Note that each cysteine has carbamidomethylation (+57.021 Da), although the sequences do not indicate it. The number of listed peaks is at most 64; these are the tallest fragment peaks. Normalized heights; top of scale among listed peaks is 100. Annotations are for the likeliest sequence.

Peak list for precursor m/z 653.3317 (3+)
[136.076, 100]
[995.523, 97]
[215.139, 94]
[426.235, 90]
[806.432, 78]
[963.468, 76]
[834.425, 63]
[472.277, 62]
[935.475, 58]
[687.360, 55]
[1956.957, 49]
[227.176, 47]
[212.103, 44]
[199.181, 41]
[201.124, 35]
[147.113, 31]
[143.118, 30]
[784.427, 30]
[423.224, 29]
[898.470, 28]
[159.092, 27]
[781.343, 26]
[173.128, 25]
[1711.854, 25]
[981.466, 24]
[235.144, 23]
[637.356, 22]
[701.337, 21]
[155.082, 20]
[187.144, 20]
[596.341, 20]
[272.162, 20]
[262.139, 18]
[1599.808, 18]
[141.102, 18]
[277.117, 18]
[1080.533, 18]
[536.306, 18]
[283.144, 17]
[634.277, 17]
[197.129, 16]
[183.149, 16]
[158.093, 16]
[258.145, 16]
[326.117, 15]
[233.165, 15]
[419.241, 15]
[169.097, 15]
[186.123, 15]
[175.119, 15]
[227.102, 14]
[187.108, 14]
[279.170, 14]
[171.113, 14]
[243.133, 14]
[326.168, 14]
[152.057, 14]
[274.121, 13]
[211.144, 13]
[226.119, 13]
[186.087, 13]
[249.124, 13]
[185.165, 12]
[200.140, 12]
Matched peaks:
* 136.076 = imm Y
* 147.113 = y1
* 212.103 = int PGG
* 235.144 = a2
* 258.145 = y2-18
* 419.241 = b3
* 423.224 = y3
* 536.306 = y4
* 637.356 = y5
* 687.360 = b7
* 784.427 = y6
* 806.432 = a8
* 834.425 = b8
* 898.470 = y7
* 935.475 = a9
* 963.468 = b9
* 995.523 = y8
Possible peptides:
1. YVRPGGGFEPNFTLFEK (firm)
Mods: none
Molecular formula: C93H132N22O25
Theoretical neutral mass: 1956.9734 Da
Intensity explained: 41%
Cleavages seen: 10 of 16
Protein match: Glutathione peroxidase 1 (Gpx1, P11352)
Position in protein: 96-112
Taxon: Mus musculus
Measured neutral mass: 1956.973 Da

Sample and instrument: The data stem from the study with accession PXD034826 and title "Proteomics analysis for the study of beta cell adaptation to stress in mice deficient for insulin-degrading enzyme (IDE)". Organism of origin: Mus musculus. Sample details: strain: NOD; material: pancreatic islets. The proteins had been digested by trypsin. The measurements were made on timsTOF. Fragment m/z values are singly charged equivalents where a charge could be assigned, and as recorded otherwise.